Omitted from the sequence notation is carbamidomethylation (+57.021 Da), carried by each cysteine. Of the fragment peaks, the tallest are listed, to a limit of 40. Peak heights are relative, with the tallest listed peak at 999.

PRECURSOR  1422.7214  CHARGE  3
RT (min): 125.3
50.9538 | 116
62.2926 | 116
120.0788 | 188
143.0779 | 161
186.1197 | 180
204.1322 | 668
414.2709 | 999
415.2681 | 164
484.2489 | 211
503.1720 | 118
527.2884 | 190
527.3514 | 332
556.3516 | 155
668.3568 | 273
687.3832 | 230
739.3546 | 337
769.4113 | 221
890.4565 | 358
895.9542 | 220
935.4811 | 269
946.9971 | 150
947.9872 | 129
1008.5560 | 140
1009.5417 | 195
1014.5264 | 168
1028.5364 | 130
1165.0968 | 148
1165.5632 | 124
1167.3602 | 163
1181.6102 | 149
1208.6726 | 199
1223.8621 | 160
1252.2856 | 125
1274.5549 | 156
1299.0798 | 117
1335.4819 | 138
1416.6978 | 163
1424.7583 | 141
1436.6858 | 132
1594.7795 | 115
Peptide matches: {"AAIRDPDPVVFLENELLYGESFPVSAEALDSSFCLPIGK": "90%"}
Mods: only the fixed ones | Elemental formula: C194H297N45O61S | Calculated monoisotopic mass: 4265.1242 Da | Precursor error: +4.3 ppm | Share of listed intensity explained: 61% | Cleavages seen: 17 of 38 | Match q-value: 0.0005 | Protein match: Pyruvate dehydrogenase E1 component subunit beta (L484_017496, W9QLC8) | Location: 195-233
Marked peaks: 204.13 y2; 414.27 y4; 527.35 y5; 687.38 y6; 1436.69 y13; 1594.78 y15; 895.95 y17(2+); 143.08 b2; 527.29 b5; 739.35 b7; 935.48 b9; 1181.61 b11; 769.41 b14(2+); 890.46 b16(2+); 947.00 b17(2+); 1028.54 b18(2+); 1165.10 b21(2+); 1416.70 p-H2O(3+); 120.08 immonium F

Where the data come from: The sample material stems from Morus alba. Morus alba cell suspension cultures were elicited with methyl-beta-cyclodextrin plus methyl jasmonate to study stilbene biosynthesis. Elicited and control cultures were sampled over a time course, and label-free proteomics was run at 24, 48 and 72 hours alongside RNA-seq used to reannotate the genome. Conditions of this sample: material: suspension culture cells; extract: total protein, phenol extraction, tryptic digest; time: 72 h. Digestion was done with trypsin. MS instrument: 6550 iFunnel Q-TOF LC/MS | fragmentation: CID.